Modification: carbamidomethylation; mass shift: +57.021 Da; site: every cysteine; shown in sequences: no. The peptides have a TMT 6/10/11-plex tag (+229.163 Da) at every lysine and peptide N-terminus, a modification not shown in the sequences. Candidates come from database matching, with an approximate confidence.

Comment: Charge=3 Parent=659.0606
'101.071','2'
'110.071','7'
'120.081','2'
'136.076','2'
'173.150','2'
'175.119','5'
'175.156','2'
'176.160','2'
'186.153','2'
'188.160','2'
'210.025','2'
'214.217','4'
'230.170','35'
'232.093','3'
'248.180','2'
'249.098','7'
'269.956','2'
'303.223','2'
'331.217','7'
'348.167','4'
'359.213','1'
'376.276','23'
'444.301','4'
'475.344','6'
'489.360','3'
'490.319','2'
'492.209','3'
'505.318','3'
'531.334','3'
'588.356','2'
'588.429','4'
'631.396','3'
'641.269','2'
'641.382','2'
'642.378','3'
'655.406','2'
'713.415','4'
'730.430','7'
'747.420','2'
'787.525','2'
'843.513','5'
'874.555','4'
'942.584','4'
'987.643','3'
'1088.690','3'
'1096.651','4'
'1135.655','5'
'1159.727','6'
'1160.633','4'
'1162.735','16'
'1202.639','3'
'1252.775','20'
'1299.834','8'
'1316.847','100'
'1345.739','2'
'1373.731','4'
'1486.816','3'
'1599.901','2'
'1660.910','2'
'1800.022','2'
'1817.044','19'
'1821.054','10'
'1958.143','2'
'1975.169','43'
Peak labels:
y1 +K 376.276
y2 +L 489.360
b1 +E 359.213
b8 1373.731
b9 +L 1486.816
b10 +L 1599.901
a1 331.217
a8 1345.739
parent 1975.169
immonium Q 101.071
intact tag 230.170
Shortlist:
* EAAEKEQELLK (90%)
Chemical formula: C79[13C]12H154N17[15N]3O27 | Precursor mass error: -0.3 ppm | Explained intensity: 28% | Bond coverage: 4 of 10 | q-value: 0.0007 | From protein: Guanylate-binding protein 6 (GBP6, Q6ZN66) | Position in protein: 496-506 | Organism: Homo sapiens | Neutral mass: 1974.160 Da

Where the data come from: Derived from Homo sapiens. The sample: material: esophageal biopsy; multiplexed: Barrett's esophagus, paired adjacent normal and non-Barrett's control biopsies. The enzyme used for digestion was trypsin. Acquisition instrument: Q Exactive HF-X. Where isotope peaks gave a fragment's charge, it was converted to its singly charged m/z.